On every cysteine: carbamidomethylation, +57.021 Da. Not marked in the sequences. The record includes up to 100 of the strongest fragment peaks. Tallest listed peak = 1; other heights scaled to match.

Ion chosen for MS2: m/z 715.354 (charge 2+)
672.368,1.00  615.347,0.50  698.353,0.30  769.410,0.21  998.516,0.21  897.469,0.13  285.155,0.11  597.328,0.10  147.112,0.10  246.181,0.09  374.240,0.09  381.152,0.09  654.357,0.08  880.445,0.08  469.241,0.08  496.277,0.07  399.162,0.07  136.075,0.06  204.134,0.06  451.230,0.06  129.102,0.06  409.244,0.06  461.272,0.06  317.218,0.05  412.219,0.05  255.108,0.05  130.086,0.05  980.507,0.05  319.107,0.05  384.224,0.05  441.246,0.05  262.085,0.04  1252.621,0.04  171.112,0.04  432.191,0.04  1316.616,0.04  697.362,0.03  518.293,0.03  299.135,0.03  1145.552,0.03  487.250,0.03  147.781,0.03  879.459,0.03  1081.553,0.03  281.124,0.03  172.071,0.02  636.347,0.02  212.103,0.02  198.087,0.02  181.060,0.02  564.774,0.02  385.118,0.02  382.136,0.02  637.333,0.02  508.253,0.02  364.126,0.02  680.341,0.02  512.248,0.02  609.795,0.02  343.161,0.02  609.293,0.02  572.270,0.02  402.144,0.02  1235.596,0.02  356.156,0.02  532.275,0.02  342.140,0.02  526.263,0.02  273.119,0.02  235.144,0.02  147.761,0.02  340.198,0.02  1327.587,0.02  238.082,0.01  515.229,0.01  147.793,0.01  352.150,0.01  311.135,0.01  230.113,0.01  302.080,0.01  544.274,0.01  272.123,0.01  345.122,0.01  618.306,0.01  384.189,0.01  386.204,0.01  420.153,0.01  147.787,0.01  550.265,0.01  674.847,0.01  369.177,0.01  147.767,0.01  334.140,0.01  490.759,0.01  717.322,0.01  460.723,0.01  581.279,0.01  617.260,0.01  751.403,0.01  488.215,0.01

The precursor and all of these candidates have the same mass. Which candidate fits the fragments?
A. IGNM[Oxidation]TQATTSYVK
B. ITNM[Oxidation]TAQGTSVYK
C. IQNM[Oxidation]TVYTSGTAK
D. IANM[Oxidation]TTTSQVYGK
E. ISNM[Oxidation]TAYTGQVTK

The answer is IGNM[Oxidation]TQATTSYVK, option A.

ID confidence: almost certain, 99%
Peaks accounted for:
- y1-H2O, 129.102
- y1-NH3, 130.086
- imm Y, 136.075
- y1, 147.112
- b2, 171.112
- y2, 246.181
- b3, 285.155
- internal-GNM[Oxidation], 319.107
- internal-TSY-H2O, 334.140
- internal-TSY, 352.150
- y3, 409.244
- internal-GNM[Oxidation]T, 420.153
- b4, 432.191
- b5-CH4SO, 469.241
- y9-H2O++, 490.759
- y4, 496.277
- b5-H2O, 515.229
- y5, 597.328
- y7-H2O, 751.403
- y7, 769.410
- y8-H2O, 879.459
- y8-NH3, 880.445
- y8, 897.469
- y9-H2O, 980.507
- y9, 998.516
- y10-CH4SO, 1081.553
- y10, 1145.552
- y12-CH4SO, 1252.621
- y12, 1316.616